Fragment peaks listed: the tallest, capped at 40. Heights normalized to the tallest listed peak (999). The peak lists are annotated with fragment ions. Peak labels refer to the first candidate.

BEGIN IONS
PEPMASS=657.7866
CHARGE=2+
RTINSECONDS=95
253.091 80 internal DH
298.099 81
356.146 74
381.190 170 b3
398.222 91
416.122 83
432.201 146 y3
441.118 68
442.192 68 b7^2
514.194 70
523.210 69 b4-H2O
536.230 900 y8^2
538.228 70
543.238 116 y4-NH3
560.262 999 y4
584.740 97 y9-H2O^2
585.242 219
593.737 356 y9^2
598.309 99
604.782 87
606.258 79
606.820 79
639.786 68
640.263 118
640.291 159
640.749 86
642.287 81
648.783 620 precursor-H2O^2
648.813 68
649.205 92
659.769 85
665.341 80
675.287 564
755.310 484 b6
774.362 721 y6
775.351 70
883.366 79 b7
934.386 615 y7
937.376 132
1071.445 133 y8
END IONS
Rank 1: KDHC[+57.0215]AE[+14.0157]QPC[+57.0215]R (highly likely, 90%)
Mods: carbamidomethylation on C4, methylation on E6 and carbamidomethylation on C9 | Explained intensity: 68% | Bond coverage: 6 of 9 | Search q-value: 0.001 | Source protein: EGF-like domain-containing protein (EDS130_LOCUS20142, A0A815NEJ9) | Location: 182-191 | Residues whose order the peaks leave open: A5-E6, P8-R10

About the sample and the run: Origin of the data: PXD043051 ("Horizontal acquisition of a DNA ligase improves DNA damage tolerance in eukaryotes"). The sample is from Adineta vaga. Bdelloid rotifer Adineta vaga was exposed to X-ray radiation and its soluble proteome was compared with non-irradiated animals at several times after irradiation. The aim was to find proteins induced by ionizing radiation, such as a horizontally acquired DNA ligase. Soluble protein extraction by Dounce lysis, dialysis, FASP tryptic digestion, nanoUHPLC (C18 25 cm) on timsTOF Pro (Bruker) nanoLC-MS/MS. Experimental condition: material: whole animal soluble protein extract. The peptides result from digestion with trypsin. Mass spectrometer used: timsTOF Pro.